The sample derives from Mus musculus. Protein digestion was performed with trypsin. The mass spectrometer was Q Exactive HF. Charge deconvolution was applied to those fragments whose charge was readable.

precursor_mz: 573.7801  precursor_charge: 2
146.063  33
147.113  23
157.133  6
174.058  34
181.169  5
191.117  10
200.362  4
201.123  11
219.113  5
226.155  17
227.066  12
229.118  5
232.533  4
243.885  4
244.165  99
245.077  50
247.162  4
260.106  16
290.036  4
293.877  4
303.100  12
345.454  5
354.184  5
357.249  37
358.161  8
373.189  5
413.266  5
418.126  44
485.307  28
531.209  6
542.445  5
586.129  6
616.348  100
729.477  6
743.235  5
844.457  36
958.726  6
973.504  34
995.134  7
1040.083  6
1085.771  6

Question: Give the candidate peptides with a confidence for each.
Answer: [+42.0106]-MEDIMQLPK
Probability: 99%

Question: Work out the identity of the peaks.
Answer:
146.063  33 a_1
147.113  23 y_1
157.133  6 unassigned
174.058  34 b_1
181.169  5 unassigned
191.117  10 unassigned
200.362  4 unassigned
201.123  11 internal DI-CO
219.113  5 unassigned
226.155  17 y_2-H2O
227.066  12 internal ED-H2O
229.118  5 internal DI
232.533  4 unassigned
243.885  4 unassigned
244.165  99 y_2
245.077  50 internal ED
247.162  4 unassigned
260.106  16 internal MQ
290.036  4 unassigned
293.877  4 unassigned
303.100  12 b_2
345.454  5 unassigned
354.184  5 unassigned
357.249  37 y_3
358.161  8 internal EDI
373.189  5 internal IMQ
413.266  5 unassigned
418.126  44 b_3
485.307  28 y_4
531.209  6 b_4
542.445  5 unassigned
586.129  6 unassigned
616.348  100 y_5
729.477  6 unassigned
743.235  5 unassigned
844.457  36 y_7
958.726  6 unassigned
973.504  34 y_8
995.134  7 unassigned
1040.083  6 unassigned
1085.771  6 unassigned

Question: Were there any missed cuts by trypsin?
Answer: Count: 0.

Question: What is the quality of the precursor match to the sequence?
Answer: The m/z calculates to 573.7803, so the error is -0.4 ppm.

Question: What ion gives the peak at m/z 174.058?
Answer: m/z 174.058 is labelled b_1, which refers to the first residue (M), charge 1+.